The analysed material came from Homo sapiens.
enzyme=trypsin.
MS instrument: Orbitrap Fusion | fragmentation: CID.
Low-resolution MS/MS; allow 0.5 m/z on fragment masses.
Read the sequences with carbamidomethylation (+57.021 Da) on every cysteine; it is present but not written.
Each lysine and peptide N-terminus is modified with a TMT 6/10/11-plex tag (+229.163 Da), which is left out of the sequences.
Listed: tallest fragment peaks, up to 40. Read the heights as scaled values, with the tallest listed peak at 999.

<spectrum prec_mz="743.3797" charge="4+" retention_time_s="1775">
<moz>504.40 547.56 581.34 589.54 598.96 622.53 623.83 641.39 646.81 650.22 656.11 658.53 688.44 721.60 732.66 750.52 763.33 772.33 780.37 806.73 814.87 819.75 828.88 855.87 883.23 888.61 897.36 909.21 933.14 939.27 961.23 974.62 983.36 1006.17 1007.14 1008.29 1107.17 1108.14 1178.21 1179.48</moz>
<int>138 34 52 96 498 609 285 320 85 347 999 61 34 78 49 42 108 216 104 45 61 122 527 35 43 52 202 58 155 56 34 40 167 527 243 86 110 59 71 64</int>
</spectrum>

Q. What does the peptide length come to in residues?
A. 24 residues in total.

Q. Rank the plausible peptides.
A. ENSGAAEKPVTIHATPEGTSEACR, probability 99%

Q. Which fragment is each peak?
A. {"y_7+": 780.37, "y_8+": 909.21, "y_9+": 1006.17, "y_10+": 1107.17, "y_11+": 1178.21, "y_11++": 589.54, "y_15++": 814.87, "b_11++": 772.33, "b_12++": 828.88, "b_13++": 897.36, "b_15++": 983.36, "b_4-H2O+": 598.96, "b_12-NH3++ or b_12-H2O++": 819.75, "y_9+ isotope": 1007.14, "y_10+ isotope": 1108.14}

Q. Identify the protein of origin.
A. Insulin-like growth factor 2 mRNA-binding protein 2 (IGF2BP2, Q9Y6M1), residues 233 to 256.

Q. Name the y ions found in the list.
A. y7, y8, y9, y10, y11 and y15.